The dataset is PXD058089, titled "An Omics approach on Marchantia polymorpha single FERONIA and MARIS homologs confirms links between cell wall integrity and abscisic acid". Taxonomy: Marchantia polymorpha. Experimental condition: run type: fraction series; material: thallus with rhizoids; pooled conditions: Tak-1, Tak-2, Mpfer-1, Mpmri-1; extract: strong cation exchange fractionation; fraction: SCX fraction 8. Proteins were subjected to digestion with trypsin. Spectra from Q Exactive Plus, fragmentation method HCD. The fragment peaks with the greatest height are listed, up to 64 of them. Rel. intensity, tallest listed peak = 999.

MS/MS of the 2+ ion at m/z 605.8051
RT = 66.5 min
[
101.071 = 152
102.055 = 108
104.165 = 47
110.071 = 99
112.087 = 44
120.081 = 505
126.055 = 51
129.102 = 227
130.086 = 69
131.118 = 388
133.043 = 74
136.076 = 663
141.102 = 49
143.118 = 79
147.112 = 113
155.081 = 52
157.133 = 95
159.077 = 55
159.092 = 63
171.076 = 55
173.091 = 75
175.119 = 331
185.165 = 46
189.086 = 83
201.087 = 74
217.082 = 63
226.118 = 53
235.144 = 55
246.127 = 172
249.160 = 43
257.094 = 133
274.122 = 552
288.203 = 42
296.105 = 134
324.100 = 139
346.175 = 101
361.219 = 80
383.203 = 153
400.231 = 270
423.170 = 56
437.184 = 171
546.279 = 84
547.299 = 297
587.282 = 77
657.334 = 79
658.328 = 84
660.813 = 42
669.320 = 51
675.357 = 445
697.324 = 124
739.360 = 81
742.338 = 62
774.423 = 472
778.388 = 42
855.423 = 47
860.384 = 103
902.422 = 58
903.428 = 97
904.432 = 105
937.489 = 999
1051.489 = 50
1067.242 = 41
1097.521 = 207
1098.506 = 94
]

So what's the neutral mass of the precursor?
1209.596 Da, i.e. (m/z − 1.00728) × 2.

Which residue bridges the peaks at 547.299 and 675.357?
Peak-to-peak difference 128.058; matches glutamine (Q), residue mass 128.059.

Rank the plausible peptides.
- IC[+57.0215]YVQFPQR (99%)

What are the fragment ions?
175.119,y1
400.231,y3
547.299,y4
675.357,y5
774.423,y6
937.489,y7
1097.521,y8
274.122,b2
437.184,b3
383.203,y3-NH3
658.328,y5-NH3
246.127,a2
226.118,int(PQ)
296.105,int(C[+57.0215]Y-CO)
324.100,int(C[+57.0215]Y)
423.170,int(C[+57.0215]YV)
101.071,Q immonium
112.087,R-NH3 immonium
120.081,F immonium
133.043,C(cam) immonium
136.076,Y immonium

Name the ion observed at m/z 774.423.
Peak at m/z 774.423, assigned y6: the last 6 residues (VQFPQR), charge 1+.

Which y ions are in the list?
y1, y3, y4, y5, y6, y7 and y8.

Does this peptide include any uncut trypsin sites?
None present.

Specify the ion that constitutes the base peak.
The signal at m/z 937.489 corresponds to y7, namely the last 7 residues (YVQFPQR), charge 1+.